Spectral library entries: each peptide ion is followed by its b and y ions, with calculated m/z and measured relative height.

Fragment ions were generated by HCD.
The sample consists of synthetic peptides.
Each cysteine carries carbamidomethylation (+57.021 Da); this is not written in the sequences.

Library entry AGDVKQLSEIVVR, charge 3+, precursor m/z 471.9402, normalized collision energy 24
129.066 / 190 <b2>
175.119 / 140 <y1>
187.132 / 40 <y3 2+>
243.674 / 160 <y4 2+>
244.093 / 190 <b3>
274.187 / 300 <y2>
300.161 / 40 <b6 2+>
308.195 / 10 <y5 2+>
343.161 / 90 <b4>
351.711 / 50 <y6 2+>
356.703 / 40 <b7 2+>
373.256 / 999 <y3>
400.219 / 140 <b8 2+>
464.740 / 90 <b9 2+>
471.256 / 70 <b5>
472.282 / 30 <y8 2+>
486.340 / 849 <y4>
521.282 / 20 <b10 2+>
536.330 / 270 <y9 2+>
585.864 / 210 <y10 2+>
599.315 / 290 <b6>
615.382 / 639 <y5>
643.377 / 340 <y11 2+>
671.888 / 430 <y12 2+>
702.414 / 340 <y6>
712.399 / 210 <b7>
799.431 / 90 <b8>
815.499 / 60 <y7>
928.473 / 260 <b9>
943.557 / 60 <y8>
1041.557 / 30 <b10>

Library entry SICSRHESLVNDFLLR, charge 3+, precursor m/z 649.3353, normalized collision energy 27
175.119 / 80 <y1>
201.123 / 120 <b2>
371.177 / 80 <b6 2+>
401.287 / 40 <y3>
435.698 / 280 <b7 2+>
479.214 / 559 <b8 2+>
535.756 / 559 <b9 2+>
548.355 / 200 <y4>
585.290 / 320 <b10 2+>
642.312 / 120 <b11 2+>
663.382 / 160 <y5>
699.825 / 200 <b12 2+>
741.346 / 80 <b6>
777.425 / 559 <y6>
793.426 / 200 <y13 2+>
870.389 / 40 <b7>
873.441 / 999 <y14 2+>
876.494 / 320 <y7>
989.578 / 80 <y8>
1070.505 / 40 <b9>
1076.610 / 120 <y9>

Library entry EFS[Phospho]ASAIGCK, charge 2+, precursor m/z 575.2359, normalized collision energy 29
147.113 / 260 <y1>
277.118 / 40 <b2>
307.143 / 140 <y2>
364.165 / 889 <y3>
510.715 / 20 <y9 2+>
548.286 / 509 <y5>
635.318 / 999 <y6>
706.355 / 200 <y7>
873.354 / 190 <y8>

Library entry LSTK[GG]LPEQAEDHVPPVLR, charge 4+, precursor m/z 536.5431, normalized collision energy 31
175.119 / 70 <y1>
201.123 / 120 <b2>
242.666 / 30 <y4 2+>
291.192 / 310 <y5 2+>
387.271 / 20 <y3>
409.256 / 20 <y7 2+>
484.324 / 170 <y4>
496.260 / 90 <y13 3+>
531.291 / 20 <y9 2+>
544.309 / 130 <b4>
566.809 / 140 <y10 2+>
581.377 / 999 <y5>
614.667 / 40 <y15 3+>
630.838 / 130 <y11 2+>
648.350 / 100 <y16 3+>
657.393 / 140 <b5>
677.360 / 60 <y17 3+>
680.445 / 80 <y6>
695.360 / 100 <y12 2+>
732.360 / 30 <b12 2+>
743.886 / 709 <y13 2+>
800.428 / 190 <y14 2+>
817.504 / 60 <y7>
932.531 / 40 <y8>
1061.574 / 20 <y9>

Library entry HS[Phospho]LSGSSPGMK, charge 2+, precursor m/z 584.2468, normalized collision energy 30
147.113 / 490 <y1>
278.153 / 210 <y2>
305.065 / 559 <b2>
335.175 / 170 <y3>
418.149 / 70 <b3>
432.228 / 999 <y4>
519.260 / 150 <y5>
606.292 / 90 <y6>
663.313 / 300 <y7>
750.345 / 869 <y8>
863.429 / 759 <y9>
890.340 / 280 <b9>
1021.381 / 180 <b10>
1030.427 / 669 <y10>

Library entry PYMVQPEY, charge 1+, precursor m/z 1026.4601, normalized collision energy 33
182.081 / 20 <y1>
261.123 / 929 <b2>
311.124 / 50 <y2>
392.164 / 999 <b3>
408.177 / 320 <y3>
491.232 / 380 <b4>
536.235 / 40 <y4>
619.291 / 210 <b5>
716.344 / 30 <b6>

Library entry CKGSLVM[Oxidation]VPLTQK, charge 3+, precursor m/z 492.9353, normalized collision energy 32
147.113 / 70 <y1>
275.171 / 60 <y2>
289.133 / 30 <b2>
293.682 / 220 <y5 2+>
323.173 / 70 <b6 2+>
376.219 / 220 <y3>
396.691 / 110 <b7 2+>
433.186 / 30 <b4>
466.268 / 20 <y8 2+>
489.303 / 70 <y4>
546.270 / 260 <b5>
586.356 / 999 <y5>
645.339 / 410 <b6>
685.424 / 190 <y6>
792.374 / 170 <b7>
832.460 / 110 <y7>
891.443 / 20 <b8>

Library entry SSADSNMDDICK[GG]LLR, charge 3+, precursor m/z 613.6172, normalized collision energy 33
175.071 / 559 <b2>
175.119 / 460 <y1>
288.203 / 370 <y2>
361.135 / 80 <b4>
401.287 / 350 <y3>
402.231 / 160 <y5 2+>
458.773 / 90 <y6 2+>
639.321 / 170 <y9 2+>
643.425 / 360 <y4>
696.342 / 120 <y10 2+>
739.858 / 160 <y11 2+>
797.372 / 170 <y12 2+>
803.456 / 999 <y5>
832.890 / 100 <y13 2+>
916.540 / 280 <y6>
1031.567 / 390 <y7>
1146.594 / 719 <y8>
1277.634 / 260 <y9>

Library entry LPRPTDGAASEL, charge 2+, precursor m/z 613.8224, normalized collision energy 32
132.102 / 220 <y1>
261.145 / 90 <y2>
348.177 / 200 <y3>
367.245 / 150 <b3>
369.201 / 60 <b7 2+>
404.719 / 240 <b8 2+>
440.238 / 190 <b9 2+>
483.754 / 170 <b10 2+>
548.275 / 110 <b11 2+>
557.280 / 40 <y11 2+>
680.373 / 280 <b6>
737.394 / 200 <b7>
808.431 / 819 <b8>
860.400 / 50 <y9>
879.468 / 999 <b9>
966.500 / 669 <b10>
1016.501 / 60 <y10>
1095.543 / 340 <b11>
1113.553 / 90 <y11>

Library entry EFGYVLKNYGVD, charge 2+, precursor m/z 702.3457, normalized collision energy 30
134.045 / 240 <y1>
233.113 / 380 <y2>
277.118 / 430 <b2>
290.135 / 60 <y3>
334.140 / 490 <b3>
453.198 / 100 <y4>
497.203 / 200 <b4>
567.241 / 110 <y5>
596.271 / 180 <b5>
695.336 / 719 <y6>
709.356 / 100 <b6>
808.420 / 999 <y7>
907.488 / 709 <y8>
951.493 / 130 <b8>
1070.552 / 140 <y9>
1114.557 / 80 <b9>
1127.573 / 440 <y10>
1171.578 / 509 <b10>

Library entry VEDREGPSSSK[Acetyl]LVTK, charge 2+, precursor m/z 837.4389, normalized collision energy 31
147.113 / 310 <y1>
248.160 / 999 <y2>
347.229 / 320 <y3>
460.313 / 100 <y4>
500.246 / 80 <b4>
607.786 / 470 <b11 2+>
629.289 / 60 <b5>
664.328 / 340 <b12 2+>
665.870 / 260 <y12 2+>
686.310 / 110 <b6>
717.451 / 50 <y6>
723.383 / 589 <y13 2+>
764.386 / 80 <b14 2+>
787.905 / 70 <y14 2+>
957.427 / 210 <b9>
1044.459 / 160 <b10>
1214.565 / 549 <b11>
1327.649 / 639 <b12>
1426.717 / 689 <b13>
1527.765 / 80 <b14>